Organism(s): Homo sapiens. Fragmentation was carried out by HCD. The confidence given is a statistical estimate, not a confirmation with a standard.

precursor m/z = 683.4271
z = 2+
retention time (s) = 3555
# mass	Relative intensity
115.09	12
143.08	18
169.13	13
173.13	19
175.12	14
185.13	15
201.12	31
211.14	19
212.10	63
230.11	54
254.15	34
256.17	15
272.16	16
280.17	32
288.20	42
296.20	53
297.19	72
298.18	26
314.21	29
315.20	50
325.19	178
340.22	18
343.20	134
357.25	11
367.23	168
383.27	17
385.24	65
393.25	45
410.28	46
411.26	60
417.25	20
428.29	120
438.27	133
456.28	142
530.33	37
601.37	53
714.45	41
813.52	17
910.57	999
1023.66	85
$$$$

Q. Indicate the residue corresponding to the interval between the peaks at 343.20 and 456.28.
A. That is a gap of 113.08, so it matches leucine or isoleucine (L/I) (residue mass 113.08).

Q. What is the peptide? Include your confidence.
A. AASLLPVLALELR
How sure: confident

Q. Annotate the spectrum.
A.
- y8, 910.57
- b4-H2O, 325.19
- b5, 456.28
- b4, 343.20
- b5-H2O, 438.27
- a5, 428.29
- y9, 1023.66
- int(ASLL), 385.24
- b3-H2O, 212.10
- int(SLLP), 411.26
- b3, 230.11
- int(SLL-H2O), 296.20
- y5, 601.37
- a4, 315.20
- y2, 288.20
- y6, 714.45
- y4, 530.33
- int(ASL-H2O), 254.15
- int(SL), 201.12
- int(SLL), 314.21
- y3, 417.25
- int(SL-CO), 173.13
- int(LP), 211.14
- b2, 143.08
- y7, 813.52
- int(ASL), 272.16
- int(LA), 185.13
- y1, 175.12
- a2, 115.09

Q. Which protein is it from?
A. tRNA (cytosine(34)-C(5))-methyltransferase, mitochondrial (NSUN3, Q9H649), residues 118 to 130.